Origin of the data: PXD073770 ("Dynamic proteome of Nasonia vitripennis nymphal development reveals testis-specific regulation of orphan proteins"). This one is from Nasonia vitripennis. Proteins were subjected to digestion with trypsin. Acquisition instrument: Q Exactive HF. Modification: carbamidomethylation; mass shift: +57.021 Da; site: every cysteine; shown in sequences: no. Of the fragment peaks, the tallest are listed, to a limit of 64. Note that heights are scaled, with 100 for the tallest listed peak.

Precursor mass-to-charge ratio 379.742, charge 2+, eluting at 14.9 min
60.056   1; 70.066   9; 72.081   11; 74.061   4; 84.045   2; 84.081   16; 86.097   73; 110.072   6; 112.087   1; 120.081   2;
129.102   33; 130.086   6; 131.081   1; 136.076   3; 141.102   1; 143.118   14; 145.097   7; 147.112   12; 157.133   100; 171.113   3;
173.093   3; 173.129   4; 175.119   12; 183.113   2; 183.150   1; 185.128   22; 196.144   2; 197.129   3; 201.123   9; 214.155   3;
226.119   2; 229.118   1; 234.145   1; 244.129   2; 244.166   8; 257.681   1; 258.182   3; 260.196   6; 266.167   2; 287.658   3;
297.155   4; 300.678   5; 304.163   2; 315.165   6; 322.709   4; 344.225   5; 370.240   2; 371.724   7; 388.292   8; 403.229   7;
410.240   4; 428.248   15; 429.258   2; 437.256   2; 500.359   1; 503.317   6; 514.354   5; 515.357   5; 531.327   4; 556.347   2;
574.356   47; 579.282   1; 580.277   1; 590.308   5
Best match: AIADKIK
P(correct): 0.99
Close rivals: n/a
Mods: none
Elemental formula: C34H63N9O10
Backbone bonds with an ion: 6 of 6
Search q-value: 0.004
Residues whose order the peaks leave open: none
Annotated peaks:
- a(2), 157.13
- L/I immonium, 86.10
- y(5), 574.36
- y(1)-H2O, 129.10
- b(2), 185.13
- K-NH3 immonium, 84.08
- internal-IADK, 428.25
- y(1), 147.11
- y(3), 388.29
- y(2), 260.20
- y(4), 503.32
- internal-ADK, 315.17
- y(1)-NH3, 130.09
- y(6)(2+), 344.23
- internal-DK, 244.13
- y(5)-H2O, 556.35